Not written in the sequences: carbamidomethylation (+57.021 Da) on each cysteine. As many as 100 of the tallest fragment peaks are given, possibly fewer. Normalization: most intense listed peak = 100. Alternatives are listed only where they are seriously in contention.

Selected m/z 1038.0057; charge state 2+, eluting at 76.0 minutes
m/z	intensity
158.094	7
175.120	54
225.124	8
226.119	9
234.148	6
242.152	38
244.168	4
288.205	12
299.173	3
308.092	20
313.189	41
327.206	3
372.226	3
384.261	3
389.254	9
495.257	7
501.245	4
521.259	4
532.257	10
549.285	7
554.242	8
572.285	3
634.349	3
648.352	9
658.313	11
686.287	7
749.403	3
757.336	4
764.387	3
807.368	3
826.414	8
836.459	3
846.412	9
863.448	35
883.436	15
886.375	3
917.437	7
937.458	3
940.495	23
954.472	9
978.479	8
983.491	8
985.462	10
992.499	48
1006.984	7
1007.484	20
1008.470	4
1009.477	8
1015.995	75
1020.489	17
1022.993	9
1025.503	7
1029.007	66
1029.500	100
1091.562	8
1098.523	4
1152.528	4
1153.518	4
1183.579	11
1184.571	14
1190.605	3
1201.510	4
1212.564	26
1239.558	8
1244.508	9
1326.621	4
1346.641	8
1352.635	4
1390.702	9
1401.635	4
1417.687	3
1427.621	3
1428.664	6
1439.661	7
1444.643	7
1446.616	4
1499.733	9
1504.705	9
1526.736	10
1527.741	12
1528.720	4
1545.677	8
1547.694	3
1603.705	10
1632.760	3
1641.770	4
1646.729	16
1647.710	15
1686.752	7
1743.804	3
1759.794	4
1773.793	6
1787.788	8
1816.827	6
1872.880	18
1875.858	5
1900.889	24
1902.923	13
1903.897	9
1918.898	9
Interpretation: unidentified
Neutral mass: 2073.997 Da

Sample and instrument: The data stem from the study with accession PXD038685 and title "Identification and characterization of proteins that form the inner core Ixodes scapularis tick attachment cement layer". The study covers Ixodes scapularis and Oryctolagus cuniculus. The sample: extract: urea protein extract, trypsin digest. Enzyme: trypsin. MS instrument: Q Exactive HF.